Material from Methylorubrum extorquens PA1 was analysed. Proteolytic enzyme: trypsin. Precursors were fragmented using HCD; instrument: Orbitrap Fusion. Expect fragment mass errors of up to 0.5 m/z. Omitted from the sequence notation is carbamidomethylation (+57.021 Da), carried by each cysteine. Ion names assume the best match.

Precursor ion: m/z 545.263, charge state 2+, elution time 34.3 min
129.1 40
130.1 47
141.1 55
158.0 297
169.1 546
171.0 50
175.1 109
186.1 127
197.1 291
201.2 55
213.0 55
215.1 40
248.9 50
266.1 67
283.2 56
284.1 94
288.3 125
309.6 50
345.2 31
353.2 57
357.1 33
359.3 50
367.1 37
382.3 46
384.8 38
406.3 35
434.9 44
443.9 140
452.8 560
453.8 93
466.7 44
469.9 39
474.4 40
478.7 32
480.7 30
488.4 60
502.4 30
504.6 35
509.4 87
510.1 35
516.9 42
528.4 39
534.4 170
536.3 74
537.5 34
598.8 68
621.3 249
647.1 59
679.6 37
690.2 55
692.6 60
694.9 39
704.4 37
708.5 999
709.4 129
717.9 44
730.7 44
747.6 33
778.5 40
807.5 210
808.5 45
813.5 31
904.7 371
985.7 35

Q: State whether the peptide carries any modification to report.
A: No, none.

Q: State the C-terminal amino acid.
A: R, that is, arginine.

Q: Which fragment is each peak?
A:
m/z 158.0: a2 or y1-NH3
m/z 169.1: b2-NH3
m/z 175.1: y1
m/z 186.1: b2
m/z 266.1: b3-NH3
m/z 283.2: b3
m/z 288.3: y2-H2O
m/z 382.3: b4
m/z 443.9: y8-H2O(2+)
m/z 452.8: y8(2+)
m/z 534.4: y4
m/z 621.3: y5
m/z 708.5: y6
m/z 709.4: y6 13C
m/z 807.5: y7
m/z 808.5: y7 13C
m/z 904.7: y8

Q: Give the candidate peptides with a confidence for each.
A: {"NAPVSSPMMR": 0.99}